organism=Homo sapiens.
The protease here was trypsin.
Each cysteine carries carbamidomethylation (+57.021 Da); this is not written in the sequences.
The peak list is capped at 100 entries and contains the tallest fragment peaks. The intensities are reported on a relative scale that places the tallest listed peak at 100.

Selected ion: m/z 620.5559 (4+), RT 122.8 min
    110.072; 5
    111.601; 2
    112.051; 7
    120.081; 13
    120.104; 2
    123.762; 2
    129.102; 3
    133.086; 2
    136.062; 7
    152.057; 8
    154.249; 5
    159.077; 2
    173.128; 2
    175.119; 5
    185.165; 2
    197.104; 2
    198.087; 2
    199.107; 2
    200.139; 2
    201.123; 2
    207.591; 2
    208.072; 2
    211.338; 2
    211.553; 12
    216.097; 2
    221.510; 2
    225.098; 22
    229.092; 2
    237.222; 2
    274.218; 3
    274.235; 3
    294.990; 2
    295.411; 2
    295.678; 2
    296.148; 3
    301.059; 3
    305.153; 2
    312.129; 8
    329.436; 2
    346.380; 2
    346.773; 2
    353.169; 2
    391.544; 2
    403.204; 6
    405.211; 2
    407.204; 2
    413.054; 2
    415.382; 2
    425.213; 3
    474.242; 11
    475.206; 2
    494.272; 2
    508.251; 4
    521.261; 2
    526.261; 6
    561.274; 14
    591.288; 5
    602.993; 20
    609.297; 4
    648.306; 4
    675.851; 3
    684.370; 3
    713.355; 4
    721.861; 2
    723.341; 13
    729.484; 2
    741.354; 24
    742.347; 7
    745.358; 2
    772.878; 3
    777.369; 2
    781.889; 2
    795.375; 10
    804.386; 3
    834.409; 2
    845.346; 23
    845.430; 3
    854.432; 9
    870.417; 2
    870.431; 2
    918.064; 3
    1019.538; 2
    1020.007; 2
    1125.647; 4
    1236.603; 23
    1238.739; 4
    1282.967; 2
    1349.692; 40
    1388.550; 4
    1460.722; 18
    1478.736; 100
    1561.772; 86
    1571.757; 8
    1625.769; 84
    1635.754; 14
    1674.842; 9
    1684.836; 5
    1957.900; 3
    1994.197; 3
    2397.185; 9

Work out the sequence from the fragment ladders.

For precursor m/z 620.5559 and charge 4+: neutral mass 2478.194 Da.

y series, reading in from the C-terminus, initial value water plus a proton (19.018):
y1 175.119: +156.101 = R
y3 403.204: +228.085 = possibly M + P, or N + N (order not shown)
y4 474.242: +71.038 = A
y5 561.274: +87.032 = S
y6 648.306: +87.032 = S
y7 795.375: +147.069 = F
y? 1236.603: +441.228 = an unassigned stretch
y? 1349.692: +113.089 = L/I
y? 1478.736: +129.044 = E
y? 1625.769: +147.033 = M(+15.99)
End of the y ladder to MH+: 853.43 = an unassigned stretch

b ladder as read from the N-terminus, with a proton (1.007) as the base:
b2 225.098: +224.091 = possibly H + S (order not shown)
b3 312.129: +87.031 = S
b4 425.213: +113.084 = L/I
b5 526.261: +101.048 = T
b7 741.354: +215.093 = possibly N + T, or Q + S (order not shown)
b8 854.432: +113.078 = L/I
b? 1684.836: +830.404 = an unassigned stretch

Sequence with mass gaps: [224.091]SLT[215.093]LM[+15.9949]EL[441.228]FSSA[228.085]R. Each L may be isoleucine.

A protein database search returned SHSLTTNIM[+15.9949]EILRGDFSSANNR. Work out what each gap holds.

224.091: SH, 224.091 by calculation
215.093: TN, 215.091 by calculation
441.228: LRGD, 441.234 by calculation
228.085: NN, 228.086 by calculation
Total: 2478.192 Da calculated, 2478.194 Da from the precursor.

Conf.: firm, 99%
Ion assignments: 175.119 = y1, 403.204 = y3, 474.242 = y4, 561.274 = y5, 648.306 = y6, 795.375 = y7, 1236.603 = y11, 1349.692 = y12, 1478.736 = y13, 1625.769 = y14, 225.098 = b2, 312.129 = b3, 425.213 = b4, 526.261 = b5, 741.354 = b7, 854.432 = b8, 1684.836 = b15, 777.369 = y7-H2O, 475.206 = y9-H2O^2, 1460.722 = y13-H2O, 1561.772 = y14-CH4SO, 804.386 = y14-H2O^2, 407.204 = b4-H2O, 508.251 = b5-H2O, 609.297 = b6-H2O, 305.153 = b6-H2O^2, 723.341 = b7-H2O, 834.409 = b15-NH3^2, 197.104 = a2, 713.355 = a7, 159.077 = int SA, 173.128 = int SL-CO, 198.087 = int TN-H2O, 201.123 = int SL, 216.097 = int TN, 229.092 = int NN, 110.072 = immonium H, 120.081 = immonium F